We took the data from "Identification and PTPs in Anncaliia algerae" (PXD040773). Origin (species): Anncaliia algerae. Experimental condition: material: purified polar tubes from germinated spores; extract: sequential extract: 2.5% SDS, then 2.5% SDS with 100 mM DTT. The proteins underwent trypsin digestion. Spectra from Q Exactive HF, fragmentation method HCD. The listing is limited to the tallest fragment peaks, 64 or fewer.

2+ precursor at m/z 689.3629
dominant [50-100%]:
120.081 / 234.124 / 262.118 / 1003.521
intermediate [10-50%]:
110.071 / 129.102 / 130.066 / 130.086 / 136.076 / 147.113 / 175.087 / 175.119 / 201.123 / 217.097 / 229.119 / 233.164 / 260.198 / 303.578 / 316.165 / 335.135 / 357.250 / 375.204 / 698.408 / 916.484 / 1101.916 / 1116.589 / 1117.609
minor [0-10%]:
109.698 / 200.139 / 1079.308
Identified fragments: y1 (147.113), y2 (260.198), y3 (357.250), y6 (698.408), y8 (916.484), y9 (1003.521), y10 (1116.589), b2 (262.118), b3 (375.204), y1-H2O (129.102), y1-NH3 (130.086), a2 (234.124), int(LS) (201.123), F immonium (120.081)
Possible sequences:
1. NFLSSMLNNPLK (confident)
Modified residues: none
Protein: Clathrin/coatomer adaptor adaptin-like N-terminal domain-containing protein (H312_00495, A0A059F417)
Location: 188-199
Taxon: Anncaliia algerae